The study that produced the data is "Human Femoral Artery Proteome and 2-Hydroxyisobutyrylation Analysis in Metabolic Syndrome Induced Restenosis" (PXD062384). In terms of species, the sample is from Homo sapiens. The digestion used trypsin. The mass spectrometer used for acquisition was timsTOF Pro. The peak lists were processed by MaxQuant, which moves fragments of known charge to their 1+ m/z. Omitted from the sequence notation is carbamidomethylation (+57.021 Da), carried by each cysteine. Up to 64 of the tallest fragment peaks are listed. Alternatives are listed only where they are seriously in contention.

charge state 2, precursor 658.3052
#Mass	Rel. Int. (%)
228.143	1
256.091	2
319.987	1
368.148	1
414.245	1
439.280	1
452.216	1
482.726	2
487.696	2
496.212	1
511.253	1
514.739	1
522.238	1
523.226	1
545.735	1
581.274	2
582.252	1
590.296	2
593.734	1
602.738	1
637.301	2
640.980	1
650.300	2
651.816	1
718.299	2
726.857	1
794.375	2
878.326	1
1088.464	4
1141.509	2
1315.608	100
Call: ARPPQEDMTDR (prob. 90%)
Modified residues: none
Theoretical neutral mass: 1314.5986 Da
Error: -2.1 ppm
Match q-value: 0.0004
Residues whose order the peaks leave open: A1-R2, P4-D7, M8-D10
Labelled peaks: {"228.143": "b2", "487.696": "y8-NH3^2", "496.212": "y8^2", "522.238": "y4", "794.375": "b7", "1088.464": "y9", "1141.509": "b10", "1315.608": "p"}